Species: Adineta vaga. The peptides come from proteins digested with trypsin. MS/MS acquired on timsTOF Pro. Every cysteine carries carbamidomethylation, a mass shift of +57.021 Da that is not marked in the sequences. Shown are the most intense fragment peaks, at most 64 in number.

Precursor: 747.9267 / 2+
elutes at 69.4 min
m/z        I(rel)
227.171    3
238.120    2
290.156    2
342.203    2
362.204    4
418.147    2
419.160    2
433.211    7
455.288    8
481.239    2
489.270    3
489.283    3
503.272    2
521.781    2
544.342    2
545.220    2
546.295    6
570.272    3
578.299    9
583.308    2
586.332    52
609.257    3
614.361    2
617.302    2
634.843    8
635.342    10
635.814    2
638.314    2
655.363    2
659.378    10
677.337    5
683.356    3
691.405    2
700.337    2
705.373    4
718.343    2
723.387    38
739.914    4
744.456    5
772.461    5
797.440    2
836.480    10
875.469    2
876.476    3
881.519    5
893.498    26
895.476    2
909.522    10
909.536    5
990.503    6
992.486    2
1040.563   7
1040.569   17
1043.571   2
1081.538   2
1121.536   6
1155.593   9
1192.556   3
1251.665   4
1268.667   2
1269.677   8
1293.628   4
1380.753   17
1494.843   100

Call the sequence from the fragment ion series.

Precursor neutral mass is 1493.839 Da (m/z 747.9267, charge state 2+).

We read the y series from the C-terminus, starting from water plus a proton (19.018):
y(n) 489.283: +470.265 = a gap of unknown composition
y(n) 586.332: +97.049 = P
y(n) 723.387: +137.055 = H
y(n) 836.480: +113.093 = L/I
y(n) 893.498: +57.018 = G
y(n) 1040.563: +147.065 = F
y(n) 1155.593: +115.030 = D
y(n) 1268.667: +113.074 = L/I
Spacing between the final y ion and MH+: 226.18 = a gap consistent with L/I + L/I

The b series goes from the N-terminus, and its starting value is a proton (1.007):
b(n) 455.288: +454.281 = a gap of unknown composition
b(n) 659.378: +204.090 = a gap, perhaps F + G
b(n) 772.461: +113.083 = L/I
b(n) 909.522: +137.061 = H

Reading, N- to C-terminus: [226.18 Da]LDFGLHP[470.265 Da] (unresolved stretches are given as masses). Any L could be I.

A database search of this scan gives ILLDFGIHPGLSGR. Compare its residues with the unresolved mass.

226.18: IL, 226.168 by calculation
470.265: GLSGR, 470.260 by calculation
Peptide mass: 1493.835 Da (calculated).

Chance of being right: 99%
What each peak is: y5 489.283; y6 586.332; y7 723.387; y7++ 362.204; y8 836.480; y9 893.498; y10 1040.563; y11 1155.593; y11++ 578.299; y12 1268.667; y12++ 634.843; b4 455.288; b6 659.378; b7 772.461; b8 909.522; y9-NH3 876.476; parent 1494.843; internal LLD 342.203; internal LDFG 433.211; internal LLDF 489.270; y12++ 13C 635.342